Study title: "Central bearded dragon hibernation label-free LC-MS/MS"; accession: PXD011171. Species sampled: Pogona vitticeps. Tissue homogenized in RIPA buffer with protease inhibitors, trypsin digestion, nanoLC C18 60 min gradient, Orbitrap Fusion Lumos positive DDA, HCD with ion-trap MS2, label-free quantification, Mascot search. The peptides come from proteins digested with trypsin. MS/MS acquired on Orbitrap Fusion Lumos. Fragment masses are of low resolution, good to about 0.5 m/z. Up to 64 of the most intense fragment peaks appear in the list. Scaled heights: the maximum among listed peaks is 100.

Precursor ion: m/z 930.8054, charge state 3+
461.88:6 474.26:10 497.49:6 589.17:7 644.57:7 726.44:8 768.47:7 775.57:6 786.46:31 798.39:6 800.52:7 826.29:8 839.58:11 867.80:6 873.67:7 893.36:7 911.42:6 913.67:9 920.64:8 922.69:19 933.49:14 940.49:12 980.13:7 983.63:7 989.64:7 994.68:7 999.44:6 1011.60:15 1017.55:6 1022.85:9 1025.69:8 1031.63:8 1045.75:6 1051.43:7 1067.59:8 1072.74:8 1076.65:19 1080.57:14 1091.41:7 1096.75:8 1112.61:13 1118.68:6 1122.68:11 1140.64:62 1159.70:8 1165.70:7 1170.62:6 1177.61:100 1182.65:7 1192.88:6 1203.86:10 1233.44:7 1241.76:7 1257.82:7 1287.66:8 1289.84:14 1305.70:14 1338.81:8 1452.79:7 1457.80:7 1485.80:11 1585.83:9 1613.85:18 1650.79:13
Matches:
1. QGRPSSLLTAEPTFQPFFPNAGQGSR (fairly high, 90%)
Error: +2.1 ppm | Precursor neutral mass: 2789.394 Da
Labelled peaks:
m/z 726.44: b7
m/z 786.46: y8
m/z 826.29: y15^2
m/z 839.58: b8
m/z 920.64: b17-H2O^2
m/z 933.49: y9
m/z 940.49: b9
m/z 983.63: a10
m/z 1011.60: b10
m/z 1080.57: y10
m/z 1112.61: a11
m/z 1122.68: b11-H2O
m/z 1140.64: b11
m/z 1159.70: y11-H2O
m/z 1177.61: y11
m/z 1287.66: y12-H2O
m/z 1305.70: y12
m/z 1338.81: b13
m/z 1452.79: y13
m/z 1485.80: b14
m/z 1585.83: a15
m/z 1613.85: b15
m/z 1650.79: y15